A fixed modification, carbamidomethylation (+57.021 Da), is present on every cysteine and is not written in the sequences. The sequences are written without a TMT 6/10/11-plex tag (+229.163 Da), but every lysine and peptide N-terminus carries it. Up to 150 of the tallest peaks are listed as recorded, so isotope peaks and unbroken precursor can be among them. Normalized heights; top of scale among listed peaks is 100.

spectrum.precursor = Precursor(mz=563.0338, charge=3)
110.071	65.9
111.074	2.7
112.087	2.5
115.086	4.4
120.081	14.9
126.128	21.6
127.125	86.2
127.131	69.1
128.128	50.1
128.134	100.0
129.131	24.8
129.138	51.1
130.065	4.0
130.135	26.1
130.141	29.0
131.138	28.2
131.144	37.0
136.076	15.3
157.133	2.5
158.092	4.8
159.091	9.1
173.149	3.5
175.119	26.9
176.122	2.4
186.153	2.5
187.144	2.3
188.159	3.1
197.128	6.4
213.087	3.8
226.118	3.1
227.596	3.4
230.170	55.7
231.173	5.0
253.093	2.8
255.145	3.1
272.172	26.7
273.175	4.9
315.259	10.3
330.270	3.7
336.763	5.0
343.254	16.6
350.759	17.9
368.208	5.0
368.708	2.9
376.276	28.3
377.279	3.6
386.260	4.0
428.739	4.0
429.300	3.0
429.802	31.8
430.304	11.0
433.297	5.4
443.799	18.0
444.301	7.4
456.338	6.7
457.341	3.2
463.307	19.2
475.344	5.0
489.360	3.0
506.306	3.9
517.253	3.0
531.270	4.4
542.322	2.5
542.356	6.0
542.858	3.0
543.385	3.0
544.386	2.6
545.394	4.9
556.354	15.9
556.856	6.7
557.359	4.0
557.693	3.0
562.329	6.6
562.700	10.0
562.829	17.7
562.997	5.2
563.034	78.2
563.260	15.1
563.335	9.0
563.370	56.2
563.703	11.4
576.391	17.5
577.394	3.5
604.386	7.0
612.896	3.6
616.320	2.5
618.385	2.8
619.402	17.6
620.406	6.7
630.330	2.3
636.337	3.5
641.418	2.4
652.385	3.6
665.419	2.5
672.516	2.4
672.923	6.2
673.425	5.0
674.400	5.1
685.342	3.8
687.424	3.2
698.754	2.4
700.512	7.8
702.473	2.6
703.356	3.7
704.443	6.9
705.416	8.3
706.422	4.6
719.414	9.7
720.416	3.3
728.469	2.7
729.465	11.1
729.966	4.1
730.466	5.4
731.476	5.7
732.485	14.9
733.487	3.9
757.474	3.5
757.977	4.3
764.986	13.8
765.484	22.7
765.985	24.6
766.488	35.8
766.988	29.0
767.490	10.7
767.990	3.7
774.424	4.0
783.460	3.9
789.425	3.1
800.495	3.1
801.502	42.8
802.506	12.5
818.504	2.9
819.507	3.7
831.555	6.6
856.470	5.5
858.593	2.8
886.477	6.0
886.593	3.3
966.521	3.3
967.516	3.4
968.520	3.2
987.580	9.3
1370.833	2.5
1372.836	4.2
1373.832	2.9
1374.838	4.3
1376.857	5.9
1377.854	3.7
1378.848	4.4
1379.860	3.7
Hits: {"LKWPQLSK": "confident, 99%"}
PTMs: only the fixed ones
Molecular formula: C72[13C]12H138N15[15N]3O17
Monoisotopic mass: 1686.0801 Da
Share of listed intensity explained: 57%
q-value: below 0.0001
Precursor neutral mass: 1686.080 Da
Peaks accounted for: tag reporter (128.134); tag reporter (127.125); parent^3+ (563.034); tag reporter (127.131); parent^3+ isotope (563.370); intact tag (230.170); tag reporter (129.138); tag reporter (128.128); y5 (801.502); tag reporter (131.144); tag reporter (130.141); y1 (376.276); tag reporter (131.138); tag reporter (130.135); tag reporter (129.131); tag reporter (126.128); y2 (463.307); b3^2+ (443.799); b2^2+ (350.759); y3 (576.391); b1 (343.254); b5^2+ (556.354); y5 isotope (802.506); parent^3+ 2nd isotope (563.703); a1 (315.259); y6 (987.580); imm W (159.091); b2 (700.512); b3^2+ isotope (444.301); b6-NH3^2+ (604.386); y4 (704.443); b5^2+ isotope (556.856); y7^2+ (672.923); intact tag isotope (231.173); y7^2+ isotope (673.425); b5^2+ 2nd isotope (557.359); y1 isotope (377.279); b6^2+ (612.896); y3 isotope (577.394); b3 (886.593); y4-NH3 (687.424); a3 (858.593); a2 (672.516)

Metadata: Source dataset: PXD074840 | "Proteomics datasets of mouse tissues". Derived from Mus musculus. Conditions of this sample: strain: C57BL/6N; sex: male and female mixed in TMT set. Protease for the digest: trypsin. Instrument: Orbitrap Exploris 240; fragmentation: HCD.